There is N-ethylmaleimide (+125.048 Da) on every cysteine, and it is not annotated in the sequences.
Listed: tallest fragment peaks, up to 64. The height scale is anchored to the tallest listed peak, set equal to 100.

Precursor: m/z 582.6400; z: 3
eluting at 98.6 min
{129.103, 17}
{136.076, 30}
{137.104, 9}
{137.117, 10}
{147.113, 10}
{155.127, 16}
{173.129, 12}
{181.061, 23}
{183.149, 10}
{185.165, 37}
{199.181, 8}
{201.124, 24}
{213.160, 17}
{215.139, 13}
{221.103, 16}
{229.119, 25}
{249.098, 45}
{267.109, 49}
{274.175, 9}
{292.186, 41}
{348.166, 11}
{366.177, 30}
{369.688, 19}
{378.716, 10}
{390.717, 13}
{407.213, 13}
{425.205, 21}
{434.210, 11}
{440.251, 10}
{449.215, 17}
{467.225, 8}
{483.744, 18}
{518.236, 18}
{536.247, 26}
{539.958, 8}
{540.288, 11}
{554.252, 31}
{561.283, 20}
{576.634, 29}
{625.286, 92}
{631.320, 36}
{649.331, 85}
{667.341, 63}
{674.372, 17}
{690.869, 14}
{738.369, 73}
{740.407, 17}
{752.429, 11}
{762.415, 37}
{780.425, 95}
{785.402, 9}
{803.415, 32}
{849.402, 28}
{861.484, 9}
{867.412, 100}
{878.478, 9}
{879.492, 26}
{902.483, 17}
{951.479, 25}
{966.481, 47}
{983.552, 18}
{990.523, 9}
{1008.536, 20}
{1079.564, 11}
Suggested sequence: EHVTSILVEIAM(+15.99)DHK(+8.01) 99%
Monoisotopic mass: 1744.8909 Da | Precursor error: +4.1 ppm | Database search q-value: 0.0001 | Precursor neutral mass: 1744.898 Da | Order not fixed by the main ion series: E1-H2, A11-M12
Annotation: 137.117 [y1-H2O+]; 155.127 [y1+]; 173.129 [int(VT-CO)]; 185.165 [int(LV-CO)]; 201.124 [int(VT)]; 213.160 [int(LV)]; 229.119 [int(VE)]; 249.098 [b2-H2O+]; 267.109 [b2+]; 274.175 [y2-H2O+]; 292.186 [y2+]; 348.166 [b3-H2O+]; 366.177 [b3+]; 369.688 [y6++]; 390.717 [b7++]; 407.213 [y3+]; 425.205 [y7-H2O++]; 434.210 [y7++]; 440.251 [b8++]; 449.215 [b4-H2O+]; 467.225 [b4+]; 483.744 [y8++]; 536.247 [b5-H2O+]; 540.288 [y9++]; 554.252 [b5+]; 561.283 [y5-CH4SO+]; 576.634 [prec-H2O+++]; 625.286 [y5+]; 649.331 [b6-H2O+]; 667.341 [b6+]; 674.372 [y6-CH4SO+]; 690.869 [y12++]; 738.369 [y6+]; 740.407 [y13++]; 752.429 [a7+]; 762.415 [b7-H2O+]; 780.425 [b7+]; 803.415 [y7-CH4SO+]; 849.402 [y7-H2O+]; 861.484 [b8-H2O+]; 867.412 [y7+]; 879.492 [b8+]; 902.483 [y8-CH4SO+]; 966.481 [y8+]; 990.523 [b9-H2O+]; 1008.536 [b9+]; 1079.564 [y9+]

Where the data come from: organism=Drosophila melanogaster. The sample: strain: S2R+; material: cells; silac mix: Hakai knockdown (heavy) vs lacZ control knockdown (light), forward. Cleavage enzyme: trypsin. Peptides were fragmented with HCD and the spectra were recorded on Q Exactive Plus.